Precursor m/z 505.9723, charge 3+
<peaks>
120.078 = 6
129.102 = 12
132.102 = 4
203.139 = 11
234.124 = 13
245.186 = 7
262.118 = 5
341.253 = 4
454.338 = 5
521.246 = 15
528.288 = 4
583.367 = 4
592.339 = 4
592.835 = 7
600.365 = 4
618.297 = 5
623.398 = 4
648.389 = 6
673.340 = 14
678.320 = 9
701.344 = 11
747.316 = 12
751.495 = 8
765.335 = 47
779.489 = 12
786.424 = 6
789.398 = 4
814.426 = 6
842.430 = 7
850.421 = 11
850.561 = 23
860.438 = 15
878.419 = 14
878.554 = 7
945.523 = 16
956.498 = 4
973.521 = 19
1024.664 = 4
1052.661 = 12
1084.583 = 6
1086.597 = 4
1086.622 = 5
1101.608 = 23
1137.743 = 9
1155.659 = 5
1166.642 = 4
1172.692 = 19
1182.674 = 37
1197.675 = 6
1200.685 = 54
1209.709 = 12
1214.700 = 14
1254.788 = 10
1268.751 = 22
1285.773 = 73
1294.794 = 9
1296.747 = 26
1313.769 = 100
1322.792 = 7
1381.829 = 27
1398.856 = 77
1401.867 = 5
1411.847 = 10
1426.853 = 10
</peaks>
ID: NFERNKAIKVIIA, confident, 99%
Chemical formula: C69H118N20O18
Mass error: +1.2 ppm
Matched intensity: 58%
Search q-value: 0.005
Protein: C-C chemokine receptor type 7 (CCR7, P32248)
Protein's organism: Homo sapiens
Measured neutral mass: 1514.895 Da
Residues whose order the peaks leave open: E3-K6
Identified fragments:
F immonium	120.08
y2+	203.14
a2+	234.12
b2+	262.12
int(IKV)	341.25
int(IKVI)	454.34
int(ERNK)	528.29
b10-NH3++	592.34
b6+	789.40
b7-H2O+	842.43
b7+	860.44
a8+	945.52
b8-NH3+	956.50
b8+	973.52
b9-NH3+	1084.58
b9+	1101.61
a10+	1172.69
b10-H2O+	1182.67
b10+	1200.69
y11+	1254.79
a11+	1285.77
b11-NH3+	1296.75
b11+	1313.77
a12+	1398.86
y12+	1401.87
b12+	1426.85

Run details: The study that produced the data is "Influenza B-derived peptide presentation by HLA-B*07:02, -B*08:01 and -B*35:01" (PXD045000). The sample was taken from Homo sapiens. Conditions of this sample: strain: C1R.B*07:02; material: B-lymphoblastoid cells; genotype: transfected with HLA-B*07:02; treatment: uninfected; extract: HLA class I peptides immunopurified with W6/32 antibody; fraction: pool 8. These peptides were analyzed without prior protease digestion. Note that the instrument was Q Exactive.